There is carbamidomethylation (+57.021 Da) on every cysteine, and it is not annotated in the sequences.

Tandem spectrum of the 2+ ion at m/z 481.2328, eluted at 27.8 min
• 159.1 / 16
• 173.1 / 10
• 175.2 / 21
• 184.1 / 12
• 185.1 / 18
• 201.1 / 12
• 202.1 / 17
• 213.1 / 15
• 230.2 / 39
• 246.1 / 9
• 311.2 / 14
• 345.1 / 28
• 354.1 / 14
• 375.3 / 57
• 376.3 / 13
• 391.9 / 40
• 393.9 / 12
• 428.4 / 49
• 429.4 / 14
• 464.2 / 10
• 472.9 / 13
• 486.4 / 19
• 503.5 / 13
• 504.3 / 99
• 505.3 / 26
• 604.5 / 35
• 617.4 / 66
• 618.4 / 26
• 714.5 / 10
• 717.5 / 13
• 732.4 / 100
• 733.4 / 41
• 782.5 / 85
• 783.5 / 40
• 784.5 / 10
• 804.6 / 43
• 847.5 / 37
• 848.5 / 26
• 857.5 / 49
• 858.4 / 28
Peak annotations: 732.4 y6, 504.3 y4, 617.4 y5, 375.3 y3, 733.4 y6 13C, 230.2 b2, 847.5 y7, 345.1 b3, 618.4 y5 13C, 505.3 y4 13C, 175.2 y1, 486.4 y4-H2O, 202.1 a2, 213.1 b2-NH3, 376.3 y3 13C
Rank 1: NDDLESLR [high]
Precursor mass error: -0.2 ppm; Cleavages seen: 6 of 7; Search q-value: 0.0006; Observed mass: 960.451 Da

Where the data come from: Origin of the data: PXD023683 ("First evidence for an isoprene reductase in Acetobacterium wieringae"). Sample details: organism: enrichment culture (Acetobacterium wieringae and Comamonas sp.); material: cells; medium: H2/bicarbonate minimal medium; treatment: isoprene; time: 10 days. Digestion was done with trypsin. Fragmentation: HCD; instrument: Orbitrap Fusion Lumos. Fragment m/z values are accurate only to about 0.5.